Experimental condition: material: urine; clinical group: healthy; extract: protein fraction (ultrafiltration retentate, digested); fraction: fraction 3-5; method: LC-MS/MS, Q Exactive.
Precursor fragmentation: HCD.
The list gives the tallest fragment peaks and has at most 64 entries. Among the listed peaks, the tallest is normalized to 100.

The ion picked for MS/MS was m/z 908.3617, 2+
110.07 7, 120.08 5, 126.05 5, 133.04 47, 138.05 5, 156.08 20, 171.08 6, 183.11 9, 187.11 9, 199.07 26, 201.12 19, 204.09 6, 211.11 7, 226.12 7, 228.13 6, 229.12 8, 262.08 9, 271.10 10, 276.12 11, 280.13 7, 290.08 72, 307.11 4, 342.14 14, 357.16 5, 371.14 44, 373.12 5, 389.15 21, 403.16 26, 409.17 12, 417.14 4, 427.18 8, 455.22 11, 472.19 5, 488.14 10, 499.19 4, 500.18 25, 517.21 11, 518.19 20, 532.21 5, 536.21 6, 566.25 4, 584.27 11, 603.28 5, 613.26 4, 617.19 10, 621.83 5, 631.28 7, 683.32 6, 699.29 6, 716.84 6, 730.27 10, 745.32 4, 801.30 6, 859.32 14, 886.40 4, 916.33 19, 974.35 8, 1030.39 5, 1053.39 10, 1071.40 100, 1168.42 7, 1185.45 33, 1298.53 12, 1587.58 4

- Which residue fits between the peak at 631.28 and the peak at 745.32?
  A gap of 114.04 fits asparagine (N), residue mass 114.04.

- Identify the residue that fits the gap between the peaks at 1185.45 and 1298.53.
  The spacing comes out at 113.08. That corresponds to leucine or isoleucine (L/I), residue mass 113.08.

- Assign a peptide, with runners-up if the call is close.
  EVC(cam)ELNPDC(cam)DELADH (very high, 99%)

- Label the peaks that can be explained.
  156.08 y1 +H, 271.10 y2 +D, 342.14 y3 +A, 455.22 y4 +L, 584.27 y5 +E, 699.29 y6 +D, 859.32 y7 +C(cam), 974.35 y8 +D, 1071.40 y9 +P, 536.21 y9++, 1185.45 y10 +N, 1298.53 y11 +L, 229.12 b2 +EV, 389.15 b3 +C(cam), 518.19 b4 +E, 631.28 b5 +L, 745.32 b6 +N, 566.25 y5-H2O, 1053.39 y9-H2O, 1168.42 y10-NH3, 211.11 b2-H2O, 371.14 b3-H2O, 500.18 b4-H2O, 613.26 b5-H2O, 201.12 a2, 603.28 a5, 228.13 int LN, 262.08 int C(cam)E-CO, 290.08 int C(cam)E, 373.12 int PDC(cam), 403.16 int C(cam)EL, 488.14 int PDC(cam)D, 517.21 int C(cam)ELN, 617.19 int PDC(cam)DE, 730.27 int PDC(cam)DEL, 110.07 H immonium, 133.04 C(cam) immonium

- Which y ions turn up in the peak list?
  y1, y2, y3, y4, y5, y6, y7, y8, y9, y10 and y11.